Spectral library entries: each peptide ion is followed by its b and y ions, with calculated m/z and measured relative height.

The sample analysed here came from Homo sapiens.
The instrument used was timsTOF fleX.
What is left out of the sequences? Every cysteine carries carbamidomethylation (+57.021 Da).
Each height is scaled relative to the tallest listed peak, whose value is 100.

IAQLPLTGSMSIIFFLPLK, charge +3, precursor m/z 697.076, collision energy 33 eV
260.197=35 y2
313.187=31 b3
357.250=55 y3
426.271=39 b4
439.281=34 y7(2+)
470.334=42 y4
523.324=17 b5
617.402=57 y5
636.408=6 b6
737.456=25 b7
764.471=100 y6
783.952=9 y14(2+)
794.477=5 b8
832.478=64 y15(2+)
877.555=67 y7
881.509=27 b9
889.020=28 y16(2+)
990.639=24 y8
1012.550=14 b10
1077.671=13 y9
1099.582=38 b11
1208.711=12 y10
1212.666=6 b12
1352.765=28 y12

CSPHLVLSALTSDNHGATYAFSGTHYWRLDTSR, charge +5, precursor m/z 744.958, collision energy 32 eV
404.213=38 b7(2+)
447.729=49 b8(2+)
467.249=38 y7(2+)
482.182=24 b4
483.247=64 b9(2+)
590.313=54 b11(2+)
595.266=53 b5
694.334=61 b6
696.344=51 y11(2+)
739.860=42 y12(2+)
748.364=26 b14(2+)
807.418=100 b7
813.395=48 y13(2+)
845.404=25 b16(2+)
848.913=35 y14(2+)
894.450=42 b8
931.447=17 b18(2+)
965.487=13 b9
980.969=23 y16(2+)
1012.978=24 b19(2+)
1016.487=27 y17(2+)
1044.998=73 y18(2+)
1048.497=42 b20(2+)
1078.571=28 b10
1113.527=36 y19(2+)

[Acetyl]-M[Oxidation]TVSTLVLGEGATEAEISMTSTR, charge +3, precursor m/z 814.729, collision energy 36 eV
363.199=30 y3
464.246=20 y4
498.245=24 y9(2+)
562.766=40 y10(2+)
595.287=52 y5
677.319=25 y13(2+)
682.319=100 y6
741.841=28 y14(2+)
770.351=15 y15(2+)
795.403=56 y7
826.893=16 y16(2+)
876.428=3 y17(2+)
924.445=43 y8
995.483=24 y9
1124.525=23 y10
1225.573=26 y11
1296.610=19 y12
1353.631=7 y13

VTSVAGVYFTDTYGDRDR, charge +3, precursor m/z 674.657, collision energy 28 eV
614.351=45 b7
704.810=89 y11(2+)
782.855=63 y13(2+)
818.374=25 y14(2+)
911.424=100 y16(2+)
961.948=61 y17(2+)

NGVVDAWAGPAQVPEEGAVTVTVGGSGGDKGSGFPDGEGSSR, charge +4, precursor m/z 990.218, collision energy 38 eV
370.208=22 b4
556.273=50 b6
726.821=56 y15(2+)
742.352=56 b7
804.348=85 y8
813.389=24 b8
855.869=73 y19(2+)
870.410=54 b9
955.927=35 y21(2+)
1005.462=24 y22(2+)
1055.985=68 y23(2+)
1141.038=74 y25(2+)
1166.559=57 b12
1169.549=34 y26(2+)
1265.627=61 b13
1347.118=100 y29(2+)
1396.652=43 y30(2+)

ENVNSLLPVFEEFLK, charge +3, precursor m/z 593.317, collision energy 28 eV
456.247=12 y7(2+)
544.236=86 b5
561.316=100 y9(2+)
657.320=30 b6
812.419=72 y6
1008.540=74 y8

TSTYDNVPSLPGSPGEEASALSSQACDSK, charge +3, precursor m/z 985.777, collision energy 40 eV
568.225=17 b5
580.240=29 y5
708.298=38 y6
781.336=36 b7
795.330=24 y7
818.860=33 y16(2+)
878.389=16 b8
882.362=39 y8
939.413=100 y19(2+)
965.421=13 b9
995.446=37 y9
1066.483=7 y10
1078.505=47 b10
1087.997=44 y22(2+)
1194.553=25 y24(2+)

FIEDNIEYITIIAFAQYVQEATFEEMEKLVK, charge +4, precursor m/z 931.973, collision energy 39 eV
261.160=60 b2
390.202=61 b3
616.403=16 y5
662.844=32 y11(2+)
732.356=36 b6
791.395=42 y13(2+)
840.929=37 y14(2+)
861.399=26 b7
876.486=25 y7
922.461=50 y15(2+)
986.490=61 y16(2+)
1022.009=72 y17(2+)
1024.462=20 b8
1095.543=100 y18(2+)
1131.062=54 y19(2+)
1137.546=16 b9
1187.604=68 y20(2+)
1238.594=72 b10
1244.146=48 y21(2+)
1253.645=43 y10
1294.669=40 y22(2+)
1351.212=41 y23(2+)
1351.678=11 b11
1453.724=15 y12
1535.799=19 b13
1581.783=6 y13

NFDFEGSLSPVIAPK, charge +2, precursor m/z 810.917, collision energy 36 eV
262.119=53 b2
315.203=50 y3
377.146=73 b3
428.287=53 y4
524.214=52 b4
624.408=100 y6
653.257=11 b5
710.278=17 b6
711.440=72 y7
797.310=12 b7
824.524=70 y8
910.394=51 b8
911.556=46 y9
968.578=73 y10
997.426=95 b9
1097.620=50 y11
1193.547=55 b11
1244.688=47 y12
1359.715=12 y13

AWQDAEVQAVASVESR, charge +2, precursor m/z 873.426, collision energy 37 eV
386.182=83 b3
391.194=89 y3
490.262=72 y4
501.209=100 b4
572.246=55 b5
648.331=57 y6
701.289=83 b6
747.400=57 y7
800.357=59 b7
818.437=72 y8
928.416=71 b8
946.495=87 y9
999.453=63 b9
1045.564=52 y10
1098.521=56 b10
1169.559=66 b11
1174.606=66 y11
1256.591=11 b12

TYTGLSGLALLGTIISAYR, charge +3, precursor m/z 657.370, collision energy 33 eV
409.219=14 y3
496.251=51 y4
609.336=93 y5
722.420=61 y6
823.467=85 y7
864.446=100 b9
880.489=56 y8
977.530=14 b10
993.573=73 y9
1106.657=87 y10